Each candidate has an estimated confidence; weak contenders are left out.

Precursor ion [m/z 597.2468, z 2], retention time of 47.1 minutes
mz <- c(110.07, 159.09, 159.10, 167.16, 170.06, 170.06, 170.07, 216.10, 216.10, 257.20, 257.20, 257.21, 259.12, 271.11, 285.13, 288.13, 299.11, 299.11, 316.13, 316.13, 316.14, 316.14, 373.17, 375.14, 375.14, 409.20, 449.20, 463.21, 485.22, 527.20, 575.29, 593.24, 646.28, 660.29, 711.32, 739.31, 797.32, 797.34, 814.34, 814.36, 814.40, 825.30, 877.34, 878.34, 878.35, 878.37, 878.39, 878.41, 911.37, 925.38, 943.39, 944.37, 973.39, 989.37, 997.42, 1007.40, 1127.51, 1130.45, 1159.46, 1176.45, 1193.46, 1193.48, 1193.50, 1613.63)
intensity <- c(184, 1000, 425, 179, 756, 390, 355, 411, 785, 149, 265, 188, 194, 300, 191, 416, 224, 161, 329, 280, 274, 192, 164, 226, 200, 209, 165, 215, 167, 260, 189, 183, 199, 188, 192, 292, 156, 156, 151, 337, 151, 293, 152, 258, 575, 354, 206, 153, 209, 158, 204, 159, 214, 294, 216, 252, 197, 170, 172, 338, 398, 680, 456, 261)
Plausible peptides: {"WEAM(+15.99)GNHFW": "probable, 90%"}
Modifications: oxidation on M4; Calculated mass: 1192.4760 Da; Share of listed intensity explained: 24%; Backbone bonds with an ion: 3 of 8; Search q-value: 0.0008; Protein match: Transformation/transcription domain-associated protein (TRRAP, Q9Y4A5); Organism: Homo sapiens; Measured neutral mass: 1192.479 Da; Order taken from the database: A3-M4, G5-W9
Peaks accounted for: y5 (660.29) | y7 +AM(+15.99) (878.35) | y8 +E (1007.40) | b2 +WE (316.13) | y7-CH4SO (814.36) | b7-NH3 (825.30) | a2 (288.13) | precursor (1193.48) | imm. H (110.07) | imm. W (159.09)

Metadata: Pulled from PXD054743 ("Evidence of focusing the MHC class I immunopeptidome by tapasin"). Sample: Homo sapiens. Recorded for this sample: strain: LCL 721.220; material: B-lymphoblast cell line; genotype: HLA-B*44:02 with tapasin; extract: MHC class I immunoaffinity purified peptides, acid eluted; fraction: 8. Prep note: protease digestion skipped. Acquisition instrument: TripleTOF 5600.